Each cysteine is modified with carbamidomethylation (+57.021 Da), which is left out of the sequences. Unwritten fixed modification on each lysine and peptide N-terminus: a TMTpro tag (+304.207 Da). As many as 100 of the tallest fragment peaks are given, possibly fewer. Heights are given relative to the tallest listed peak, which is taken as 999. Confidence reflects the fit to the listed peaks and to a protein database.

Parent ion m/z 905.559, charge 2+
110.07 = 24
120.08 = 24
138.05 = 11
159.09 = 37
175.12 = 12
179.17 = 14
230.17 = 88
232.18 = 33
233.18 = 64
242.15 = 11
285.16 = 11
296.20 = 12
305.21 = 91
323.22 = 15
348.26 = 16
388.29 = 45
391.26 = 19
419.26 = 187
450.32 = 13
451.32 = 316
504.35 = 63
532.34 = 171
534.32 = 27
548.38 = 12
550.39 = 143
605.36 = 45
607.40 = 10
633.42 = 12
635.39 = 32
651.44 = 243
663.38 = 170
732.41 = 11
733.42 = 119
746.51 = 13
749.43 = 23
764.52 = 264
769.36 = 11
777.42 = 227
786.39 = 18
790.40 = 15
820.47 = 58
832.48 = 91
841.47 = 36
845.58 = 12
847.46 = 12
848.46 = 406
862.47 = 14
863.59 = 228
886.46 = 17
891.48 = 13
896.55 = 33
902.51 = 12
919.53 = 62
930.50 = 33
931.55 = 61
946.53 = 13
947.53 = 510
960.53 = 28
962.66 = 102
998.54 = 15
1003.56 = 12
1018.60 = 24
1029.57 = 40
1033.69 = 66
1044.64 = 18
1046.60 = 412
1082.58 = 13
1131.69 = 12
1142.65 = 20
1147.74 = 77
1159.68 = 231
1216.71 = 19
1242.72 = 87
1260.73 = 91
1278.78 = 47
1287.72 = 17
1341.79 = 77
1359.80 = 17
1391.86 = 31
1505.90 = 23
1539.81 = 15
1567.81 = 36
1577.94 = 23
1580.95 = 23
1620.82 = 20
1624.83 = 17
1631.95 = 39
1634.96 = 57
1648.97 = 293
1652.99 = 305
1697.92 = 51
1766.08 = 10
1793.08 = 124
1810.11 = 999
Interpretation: NLMNAVVLTVK
Assignment confidence: 99%
Competing matches: none close
Modifications: only the fixed ones; Theoretical neutral mass: 1809.1043 Da; Intensity explained: 73%; Bond coverage: 10 of 10; Organism: Rattus norvegicus; Neutral mass: 1809.103 Da; Stretches of unproven order: none
Peak labels:
285.16 internal NAV
305.21 whole tag
391.26 a1
419.26 b1
451.32 y1
504.35 a2
532.34 b2
550.39 y2
633.42 y3-H2O
635.39 a3
651.44 y3
663.38 b3
746.51 y4-H2O
749.43 a4
764.52 y4
777.42 b4
820.47 a5
845.58 y5-H2O
848.46 b5
863.59 y5
896.55 p-H2O^2
919.53 a6
930.50 b6-NH3
947.53 b6
962.66 y6
1018.60 a7
1029.57 b7-NH3
1033.69 y7
1046.60 b7
1131.69 a8
1142.65 b8-NH3
1147.74 y8
1159.68 b8
1242.72 b9-H2O
1260.73 b9
1278.78 y9
1341.79 b10-H2O
1359.80 b10
1391.86 y10
1810.11 p

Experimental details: This one is from Rattus norvegicus. The sample: material: hippocampus; time: aged (70 weeks old at start); tmt mix: ethanol gavage and water gavage rats; fraction: 23. Cleaved with trypsin. The instrument was Q Exactive HF.